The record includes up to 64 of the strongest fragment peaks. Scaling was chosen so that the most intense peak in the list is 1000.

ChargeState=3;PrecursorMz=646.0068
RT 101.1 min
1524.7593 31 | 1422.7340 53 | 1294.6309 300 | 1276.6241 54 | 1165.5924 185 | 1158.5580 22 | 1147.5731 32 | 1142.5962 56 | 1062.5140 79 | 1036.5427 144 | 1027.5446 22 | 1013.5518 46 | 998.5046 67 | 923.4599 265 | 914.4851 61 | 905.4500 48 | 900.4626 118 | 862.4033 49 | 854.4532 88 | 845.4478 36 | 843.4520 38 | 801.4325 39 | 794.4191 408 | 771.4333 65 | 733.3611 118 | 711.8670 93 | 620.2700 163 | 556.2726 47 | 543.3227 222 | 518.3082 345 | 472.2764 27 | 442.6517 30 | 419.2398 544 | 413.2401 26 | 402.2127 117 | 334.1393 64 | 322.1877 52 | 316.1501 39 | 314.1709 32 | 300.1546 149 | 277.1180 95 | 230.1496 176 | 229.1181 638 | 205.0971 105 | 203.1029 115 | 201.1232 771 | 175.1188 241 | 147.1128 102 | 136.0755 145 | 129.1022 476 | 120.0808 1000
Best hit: VEALTKEELEFEVPFR
How sure: 99%
PTMs: none
Theoretical neutral mass: 1934.9989 Da
Precursor error: -0.2 ppm
Matched intensity: 75%
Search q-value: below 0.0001
Organism: Homo sapiens
Order taken from the database: V1-E2, F11-E12
Peak identities: 120.0808 is imm F, 175.1188 is y1+, 201.1232 is a2+, 229.1181 is b2+, 230.1496 is int TK, 277.1180 is int EF, 300.1546 is b3+, 314.1709 is int EAL, 322.1877 is y2+, 402.2127 is y3-NH3+, 413.2401 is b4+, 419.2398 is y3+, 472.2764 is int LTKE, 518.3082 is y4+, 711.8670 is y11++, 771.4333 is b7+, 794.4191 is y6+, 845.4478 is y14-H2O++, 854.4532 is y14++, 900.4626 is b8+, 905.4500 is y7-H2O+, 923.4599 is y7+, 1013.5518 is b9+, 1036.5427 is y8+, 1142.5962 is b10+, 1147.5731 is y9-H2O+, 1165.5924 is y9+, 1276.6241 is y10-H2O+, 1294.6309 is y10+, 1422.7340 is y11+

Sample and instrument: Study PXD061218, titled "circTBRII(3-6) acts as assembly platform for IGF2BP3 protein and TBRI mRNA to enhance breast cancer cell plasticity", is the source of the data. Taxon: Homo sapiens. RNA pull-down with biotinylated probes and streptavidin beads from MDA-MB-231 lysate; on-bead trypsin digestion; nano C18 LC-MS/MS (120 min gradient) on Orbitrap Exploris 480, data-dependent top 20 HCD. Sample details: strain: MDA-MB-231; material: cell lysate; extract: RNA pull-down with biotinylated antisense probe, on-bead tryptic digest. Digestion enzyme: trypsin. Spectra were recorded on Orbitrap Exploris 480 using HCD fragmentation.